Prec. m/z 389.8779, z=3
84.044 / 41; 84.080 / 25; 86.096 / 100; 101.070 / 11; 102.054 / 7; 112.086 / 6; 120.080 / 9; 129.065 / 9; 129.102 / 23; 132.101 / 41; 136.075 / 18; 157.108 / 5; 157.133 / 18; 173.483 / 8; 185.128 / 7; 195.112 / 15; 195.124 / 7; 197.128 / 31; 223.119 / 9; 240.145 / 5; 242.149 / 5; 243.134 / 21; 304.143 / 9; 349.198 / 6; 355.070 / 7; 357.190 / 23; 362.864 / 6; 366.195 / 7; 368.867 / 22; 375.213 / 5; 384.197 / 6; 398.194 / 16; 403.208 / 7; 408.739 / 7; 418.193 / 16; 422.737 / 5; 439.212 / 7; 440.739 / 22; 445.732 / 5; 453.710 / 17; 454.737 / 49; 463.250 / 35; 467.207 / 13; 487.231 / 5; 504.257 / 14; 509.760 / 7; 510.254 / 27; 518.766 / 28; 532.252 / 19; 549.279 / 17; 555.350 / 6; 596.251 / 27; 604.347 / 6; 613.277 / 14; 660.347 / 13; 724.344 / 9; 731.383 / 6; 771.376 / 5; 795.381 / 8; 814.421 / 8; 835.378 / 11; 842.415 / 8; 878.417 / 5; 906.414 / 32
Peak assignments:
imm(L/I) 86.10
b7++ 454.74
y1 132.10
imm(E-H2O) 84.04
b8++ 518.77
b8-NH3++ 510.25
b4 596.25
imm(K-NH3) 84.08
y2-NH3 243.13
b4-CH4SO 532.25
imm(Y) 136.08
AL-CO internal 157.13
b6++ 398.19
b5-CH4SO 660.35
b3 467.21
imm(Q) 101.07
b5 724.34
b2 304.14
b6 795.38
a3 439.21
b8-H2O++ 509.76
imm(E) 102.05
b3-CH4SO 403.21
AL internal 185.13
y5-NH3 555.35
imm(R-NH3) 112.09
b6-CH4SO 731.38
b2-CH4SO 240.15
b7-H2O++ 445.73
y2-H2O 242.15
Peptide call: RM[+15.9949]YEKALQI, 99%
Mods: oxidation on M2; Elemental formula: C51H86N14O15S; Bonds covered: 7 of 8; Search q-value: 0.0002; From protein: Tetratricopeptide repeat protein 19, mitochondrial (TTC19, Q6DKK2); Location: 258-266; Precursor neutral mass: 1166.612 Da

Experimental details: The biological material was derived from Homo sapiens. Experimental condition: run type: fraction series; strain: SK-N-MC expressing HLA-A*02:01; material: cells; health: Ewing sarcoma; treatment: interferon gamma; dose: 100 IU/mL; time: 24 h; extract: HLA class I peptides (bb7.2 immunoprecipitation); fraction: 9. No enzymatic digestion preceded the measurement of these peptides. Tandem mass spectra were obtained on Orbitrap Fusion by means of HCD fragmentation.